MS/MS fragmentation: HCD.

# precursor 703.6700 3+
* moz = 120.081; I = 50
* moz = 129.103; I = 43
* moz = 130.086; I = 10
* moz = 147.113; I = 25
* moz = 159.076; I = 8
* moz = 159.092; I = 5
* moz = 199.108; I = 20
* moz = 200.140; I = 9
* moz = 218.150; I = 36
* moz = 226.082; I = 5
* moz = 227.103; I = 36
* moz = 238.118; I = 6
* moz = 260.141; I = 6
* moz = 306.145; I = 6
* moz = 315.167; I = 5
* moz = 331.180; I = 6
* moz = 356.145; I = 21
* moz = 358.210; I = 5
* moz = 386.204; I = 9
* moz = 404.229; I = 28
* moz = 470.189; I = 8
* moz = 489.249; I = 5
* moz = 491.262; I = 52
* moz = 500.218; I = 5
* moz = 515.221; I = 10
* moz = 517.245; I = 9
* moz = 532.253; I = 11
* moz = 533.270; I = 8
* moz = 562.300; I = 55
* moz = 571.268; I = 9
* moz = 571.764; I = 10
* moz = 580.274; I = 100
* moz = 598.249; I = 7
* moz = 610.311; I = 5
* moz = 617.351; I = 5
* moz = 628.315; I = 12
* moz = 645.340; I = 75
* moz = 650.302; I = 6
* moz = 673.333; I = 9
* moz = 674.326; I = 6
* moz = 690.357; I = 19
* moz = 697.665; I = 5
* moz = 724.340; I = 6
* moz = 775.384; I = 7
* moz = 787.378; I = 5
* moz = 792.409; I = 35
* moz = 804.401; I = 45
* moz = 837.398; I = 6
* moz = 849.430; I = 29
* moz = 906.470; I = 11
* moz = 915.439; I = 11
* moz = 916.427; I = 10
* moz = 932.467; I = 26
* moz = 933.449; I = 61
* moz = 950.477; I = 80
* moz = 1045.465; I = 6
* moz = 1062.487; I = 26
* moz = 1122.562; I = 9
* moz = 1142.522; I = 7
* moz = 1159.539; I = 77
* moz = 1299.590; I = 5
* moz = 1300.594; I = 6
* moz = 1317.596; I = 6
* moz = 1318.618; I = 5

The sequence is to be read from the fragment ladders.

The neutral mass of the precursor (m/z 703.6700, 3+) is 2107.988 Da.

Start at 19.018 (water plus a proton) and follow the y series from the C-terminus:
y1 147.113: +128.095 = K
y2 218.150: +71.037 = A
y3 404.229: +186.079 = W
y4 491.262: +87.033 = S
y5 562.300: +71.038 = A
y6 690.357: +128.057 = Q
y7 804.401: +114.044 = N
y8 933.449: +129.048 = E
y9 1062.487: +129.038 = E
y10 1159.539: +97.052 = P
Spacing between the final y ion and MH+: 949.46 = an unresolved gap

In the b series, reading runs from the N-terminus and begins at a proton (1.007):
b2 260.141: +259.134 = maybe K + M; order not shown
b3 331.180: +71.039 = A
b5 532.253: +201.073 = maybe N + S; order not shown
b6 645.340: +113.087 = L/I
b7 792.409: +147.069 = F
b8 849.430: +57.021 = G
b9 950.477: +101.047 = T

Partial sequence: <259.134>A<201.073>LFGTPEENQASWAK. Mass does not tell L from I, so L stands for either.

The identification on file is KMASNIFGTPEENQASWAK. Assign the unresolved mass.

259.134: KM, 259.135 by calculation
201.073: SN, 201.075 by calculation
Total: 2108.000 Da calculated, 2107.988 Da from the precursor.

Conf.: 0.99
Peak labels: 580.274 y10(2+), 950.477 b9, 1159.539 y10, 645.340 b6, 933.449 y8, 562.300 y5, 491.262 y4, 120.081 imm(F), 804.401 y7, 129.103 y1-18, 227.103 int PE, 218.150 y2, 792.409 b7, 849.430 b8, 404.229 y3, 1062.487 y9, 932.467 b9-18, 147.113 y1, 356.145 int PEE, 199.108 int TP, 690.357 y6, 628.315 b6-17, 915.439 y8-18, 532.253 b5, 571.764 y10-17(2+), 130.086 y1-17, 200.140 y2-18, 673.333 y6-17, 571.268 y10-18(2+), 386.204 int ASNI, 159.076 int AS, 470.189 int PEEN, 775.384 b7-17, 1142.522 y10-17, 598.249 int PEENQ, 306.145 int FGT, 650.302 y12-18(2+), 1045.465 y9-17, 1300.594 y12-17, 331.180 b3, 837.398 y15-18(2+), 260.141 b2, 787.378 y7-17, 315.167 int SNI, 1299.590 y12-18, 159.092 imm(W), 697.665 parent-18(3+)